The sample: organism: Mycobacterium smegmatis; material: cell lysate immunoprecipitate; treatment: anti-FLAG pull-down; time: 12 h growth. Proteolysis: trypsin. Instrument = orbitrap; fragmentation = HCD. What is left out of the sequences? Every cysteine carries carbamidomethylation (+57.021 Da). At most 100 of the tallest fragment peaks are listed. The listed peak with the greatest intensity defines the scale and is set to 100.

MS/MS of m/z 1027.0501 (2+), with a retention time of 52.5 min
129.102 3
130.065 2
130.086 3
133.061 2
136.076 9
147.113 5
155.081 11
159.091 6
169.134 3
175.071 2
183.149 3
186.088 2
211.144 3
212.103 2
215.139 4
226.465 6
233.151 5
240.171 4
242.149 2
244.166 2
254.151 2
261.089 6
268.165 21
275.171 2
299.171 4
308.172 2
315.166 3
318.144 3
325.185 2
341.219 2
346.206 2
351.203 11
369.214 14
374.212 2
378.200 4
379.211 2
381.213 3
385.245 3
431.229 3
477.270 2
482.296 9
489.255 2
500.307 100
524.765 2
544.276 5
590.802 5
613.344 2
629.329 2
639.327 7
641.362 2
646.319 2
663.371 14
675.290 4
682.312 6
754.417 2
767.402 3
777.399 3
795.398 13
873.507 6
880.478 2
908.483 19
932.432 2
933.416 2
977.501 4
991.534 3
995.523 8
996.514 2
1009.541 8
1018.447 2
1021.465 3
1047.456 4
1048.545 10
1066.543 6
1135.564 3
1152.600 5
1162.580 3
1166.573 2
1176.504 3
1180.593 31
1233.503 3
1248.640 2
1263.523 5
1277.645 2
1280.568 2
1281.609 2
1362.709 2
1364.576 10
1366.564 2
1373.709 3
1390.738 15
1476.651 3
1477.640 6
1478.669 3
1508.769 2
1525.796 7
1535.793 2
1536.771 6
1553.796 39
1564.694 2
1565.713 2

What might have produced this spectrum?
{"VHAASSELLSANPLYPGLTL": "99%"}

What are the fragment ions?
y2 +TL (233.151); y5 +PGL (500.307); y6 +Y (663.371); y8 +PL (873.507); b3 +VHA (308.172); b4 +A (379.211); b7 +SSE (682.312); b8 +L (795.398); b9 +L (908.483); b10 +S (995.523); b11 +A (1066.543); b12 +N (1180.593); b12 2+ (590.802); b13 +P (1277.645); b13 2+ (639.327); b14 +L (1390.738); b15 +Y (1553.796); b15 2+ (777.399); y2-H2O (215.139); y4-H2O (385.245); y5-H2O (482.296); b10-H2O 2+ (489.255); b11-H2O (1048.545); b12-H2O (1162.580); b14-NH3 (1373.709); b15-H2O (1535.793); b15-NH3 (1536.771); a8 (767.402); a12 (1152.600); a15 (1525.796); int PG (155.081); int SS (175.071); int PL-CO (183.149); int AN (186.088); int PL (211.144); int NP (212.103); int PGL (268.165); int YPG (318.144); int NPL (325.185); int PGLT (369.214); int LYPG (431.229); int PLYPGL (641.362); imm Y (136.076)

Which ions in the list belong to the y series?
y2, y5, y6 and y8.

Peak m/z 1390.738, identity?
m/z 1390.738 corresponds to b14, i.e. the first 14 residues (VHAASSELLSANPL), charge 1+.

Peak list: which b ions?
b3, b4, b7, b8, b9, b10, b11, b12, b13, b14 and b15.

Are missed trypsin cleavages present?
No missed sites.